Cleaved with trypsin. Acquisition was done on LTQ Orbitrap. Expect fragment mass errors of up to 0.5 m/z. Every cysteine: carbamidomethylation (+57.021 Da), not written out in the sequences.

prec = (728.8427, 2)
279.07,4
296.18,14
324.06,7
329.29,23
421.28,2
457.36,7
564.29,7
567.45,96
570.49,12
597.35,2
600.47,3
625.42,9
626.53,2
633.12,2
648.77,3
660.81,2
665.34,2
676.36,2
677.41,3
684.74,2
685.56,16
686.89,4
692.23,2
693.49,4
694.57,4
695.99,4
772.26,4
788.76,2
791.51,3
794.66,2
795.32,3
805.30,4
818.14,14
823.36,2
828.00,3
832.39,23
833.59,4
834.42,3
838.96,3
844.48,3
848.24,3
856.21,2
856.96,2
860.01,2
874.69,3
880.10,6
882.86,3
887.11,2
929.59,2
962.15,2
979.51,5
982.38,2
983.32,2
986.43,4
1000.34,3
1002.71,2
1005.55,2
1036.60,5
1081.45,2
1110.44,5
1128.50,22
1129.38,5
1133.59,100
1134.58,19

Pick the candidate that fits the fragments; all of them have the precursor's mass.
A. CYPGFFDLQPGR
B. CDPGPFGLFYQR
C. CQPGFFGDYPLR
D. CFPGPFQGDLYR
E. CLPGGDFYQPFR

A - CYPGFFDLQPGR.

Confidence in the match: 0.99
Peaks accounted for: 329.29 is y3 | 457.36 is y4 | 570.49 is y5 | 685.56 is y6 | 832.39 is y7 | 979.51 is y8 | 1036.60 is y9 | 1133.59 is y10 | 567.45 is y10(2+) | 324.06 is b2 | 421.28 is b3 | 625.42 is b5 | 772.26 is b6 | 1000.34 is b8 | 1128.50 is b9 | 982.38 is b8-H2O | 1110.44 is b9-H2O | 296.18 is a2 | 626.53 is b5 13C | 833.59 is y7 13C | 1129.38 is b9 13C | 1134.58 is y10 13C